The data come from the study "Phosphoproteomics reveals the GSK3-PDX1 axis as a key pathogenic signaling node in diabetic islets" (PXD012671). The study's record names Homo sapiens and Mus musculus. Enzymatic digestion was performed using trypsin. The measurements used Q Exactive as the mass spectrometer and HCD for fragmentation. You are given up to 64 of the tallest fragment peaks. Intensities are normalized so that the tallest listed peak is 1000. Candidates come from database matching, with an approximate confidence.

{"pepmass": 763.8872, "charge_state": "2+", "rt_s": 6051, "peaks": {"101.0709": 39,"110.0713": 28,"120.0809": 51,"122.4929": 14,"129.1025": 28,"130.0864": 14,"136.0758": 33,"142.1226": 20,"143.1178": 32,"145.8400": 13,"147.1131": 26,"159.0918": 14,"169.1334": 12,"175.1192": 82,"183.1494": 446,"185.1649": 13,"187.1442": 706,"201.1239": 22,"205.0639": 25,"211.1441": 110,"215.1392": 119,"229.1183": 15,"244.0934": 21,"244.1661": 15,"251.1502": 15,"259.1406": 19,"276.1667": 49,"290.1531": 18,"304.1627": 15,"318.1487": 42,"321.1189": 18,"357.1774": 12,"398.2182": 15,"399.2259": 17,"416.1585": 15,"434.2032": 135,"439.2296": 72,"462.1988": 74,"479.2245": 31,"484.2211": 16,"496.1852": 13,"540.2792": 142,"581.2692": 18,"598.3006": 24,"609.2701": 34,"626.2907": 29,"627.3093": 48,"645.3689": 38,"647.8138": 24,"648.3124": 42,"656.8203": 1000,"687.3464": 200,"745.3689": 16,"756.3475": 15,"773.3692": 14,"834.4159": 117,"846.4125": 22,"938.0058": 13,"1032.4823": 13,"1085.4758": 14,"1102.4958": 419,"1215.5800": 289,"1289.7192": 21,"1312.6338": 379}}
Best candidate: TIPID(-h2o)GNFFTYTR (confidence 0.85); or anything else (confidence 0.15)
Modifications: dehydration on D5
Theoretical neutral mass: 1525.7565 Da
Precursor mass error: +2.2 ppm
Cleavages seen: 9 of 12
Protein match: Aldehyde dehydrogenase 1A1 (ALDH1A1, P00352)
Protein positions: 144-156
Labelled peaks: immonium F (120.0809); immonium Y (136.0758); y1 (175.1192); internal IP-CO (183.1494); a2 (187.1442); internal IP (211.1441); b2 (215.1392); y2-NH3 (259.1406); y2 (276.1667); internal D(-h2o)GNF (416.1585); y3 (439.2296); internal PID(-h2o)GN (479.2245); y4 (540.2792); internal PID(-h2o)GNF (626.2907); y11-H2O(2+) (647.8138); y11-NH3(2+) (648.3124); y11(2+) (656.8203); y5 (687.3464); y6 (834.4159); y9-NH3 (1085.4758); y9 (1102.4958); y10 (1215.5800); y11 (1312.6338)